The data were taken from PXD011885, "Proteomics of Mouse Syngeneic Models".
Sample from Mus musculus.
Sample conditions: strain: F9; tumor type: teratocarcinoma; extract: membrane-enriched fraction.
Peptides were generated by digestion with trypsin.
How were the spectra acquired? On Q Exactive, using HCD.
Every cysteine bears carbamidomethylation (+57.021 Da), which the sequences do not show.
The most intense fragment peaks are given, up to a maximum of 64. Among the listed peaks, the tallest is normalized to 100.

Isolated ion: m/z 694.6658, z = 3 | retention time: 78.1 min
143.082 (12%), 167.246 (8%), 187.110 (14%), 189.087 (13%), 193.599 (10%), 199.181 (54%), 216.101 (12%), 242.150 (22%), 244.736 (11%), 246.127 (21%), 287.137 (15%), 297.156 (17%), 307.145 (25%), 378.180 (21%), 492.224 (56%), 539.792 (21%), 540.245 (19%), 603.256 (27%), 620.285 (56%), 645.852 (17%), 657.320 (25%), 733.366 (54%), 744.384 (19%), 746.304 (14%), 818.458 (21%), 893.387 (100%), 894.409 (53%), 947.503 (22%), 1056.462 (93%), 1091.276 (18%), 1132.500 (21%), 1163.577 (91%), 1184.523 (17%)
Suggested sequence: VSQAAAELQQYCIQNACK (very strong, 99%)
Modifications: only the fixed ones
Precursor mass error: +4.1 ppm
From protein: Guanine nucleotide-binding protein G(I)/G(S)/G(O) subunit gamma-10 (Gng10, Q9CXP8)
Location: 28-45
Organism: Mus musculus
Observed mass: 2080.976 Da
Identified fragments:
143.082 (12%) <int. AA>, 167.246 (8%) <?>, 187.110 (14%) <b2>, 189.087 (13%) <?>, 193.599 (10%) <?>, 199.181 (54%) <?>, 216.101 (12%) <?>, 242.150 (22%) <int. LQ>, 244.736 (11%) <?>, 246.127 (21%) <?>, 287.137 (15%) <int. SQA>, 297.156 (17%) <b3-H2O>, 307.145 (25%) <y2>, 378.180 (21%) <y3>, 492.224 (56%) <y4>, 539.792 (21%) <?>, 540.245 (19%) <?>, 603.256 (27%) <y5-NH3>, 620.285 (56%) <y5>, 645.852 (17%) <?>, 657.320 (25%) <b7>, 733.366 (54%) <y6>, 744.384 (19%) <?>, 746.304 (14%) <?>, 818.458 (21%) <?>, 893.387 (100%) <y7>, 894.409 (53%) <?>, 947.503 (22%) <?>, 1056.462 (93%) <y8>, 1091.276 (18%) <?>, 1132.500 (21%) <?>, 1163.577 (91%) <?>, 1184.523 (17%) <y9>